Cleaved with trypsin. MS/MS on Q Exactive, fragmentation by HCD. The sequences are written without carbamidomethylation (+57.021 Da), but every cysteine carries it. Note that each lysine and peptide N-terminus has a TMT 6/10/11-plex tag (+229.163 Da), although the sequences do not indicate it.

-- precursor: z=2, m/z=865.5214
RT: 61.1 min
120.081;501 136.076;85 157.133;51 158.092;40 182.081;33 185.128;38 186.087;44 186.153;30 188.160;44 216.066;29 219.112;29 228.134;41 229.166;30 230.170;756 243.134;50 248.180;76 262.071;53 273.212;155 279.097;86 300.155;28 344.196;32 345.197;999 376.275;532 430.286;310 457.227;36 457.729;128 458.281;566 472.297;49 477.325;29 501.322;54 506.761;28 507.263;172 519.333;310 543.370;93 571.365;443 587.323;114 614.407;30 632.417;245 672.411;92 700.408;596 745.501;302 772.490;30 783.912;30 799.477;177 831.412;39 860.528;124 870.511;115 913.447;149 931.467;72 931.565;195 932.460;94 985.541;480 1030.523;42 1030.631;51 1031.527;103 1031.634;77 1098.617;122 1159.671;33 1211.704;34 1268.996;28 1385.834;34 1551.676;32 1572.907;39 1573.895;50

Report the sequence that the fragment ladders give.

The precursor m/z of 865.5214 at charge 2+ translates to a neutral mass of 1729.028 Da.

From the C-terminus, the y series, with water plus one proton (19.018) as its origin:
y1 376.275: +357.257 = K(+229.16)
y2 519.333: +143.058 = E(+14.02)
y3 632.417: +113.084 = L/I
y4 745.501: +113.084 = L/I
y5 860.528: +115.027 = D
y6 931.565: +71.037 = A
y7 1030.631: +99.066 = V
y8 1159.671: +129.040 = E
y10 1385.834: +226.163 = maybe L/I + L/I
Whole peptide (MH+) minus the last y ion: 344.20 = D with the terminal +229.16

Start at 1.007 (a proton) and follow the b series from the N-terminus:
b1 345.197: +344.190 = D with the terminal +229.16
b2 458.281: +113.084 = L/I
b3 571.365: +113.084 = L/I
b4 700.408: +129.043 = E
b5 799.477: +99.069 = V
b6 870.511: +71.034 = A
b7 985.541: +115.030 = D
b8 1098.617: +113.076 = L/I
b9 1211.704: +113.087 = L/I
From the final b ion to the whole peptide (MH+ minus water): 500.32 = unidentified residues

Result: DLLEVADILE(+14.02)K, 1729.028 Da (calculated). The masses do not tell L from I, so that choice is not read from the ladders.

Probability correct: 90%
What each peak is:
230.170 → tag ion
243.134 → int(LE)
300.155 → int(EVA)
345.197 → b_1
376.275 → y_1
430.286 → a_2
458.281 → b_2
501.322 → y_2-H2O
519.333 → y_2
543.370 → a_3
571.365 → b_3
614.407 → y_3-H2O
632.417 → y_3
672.411 → a_4
700.408 → b_4
745.501 → y_4
799.477 → b_5
860.528 → y_5
870.511 → b_6
931.565 → y_6
985.541 → b_7
1030.631 → y_7
1098.617 → b_8
1159.671 → y_8
1211.704 → b_9
1385.834 → y_10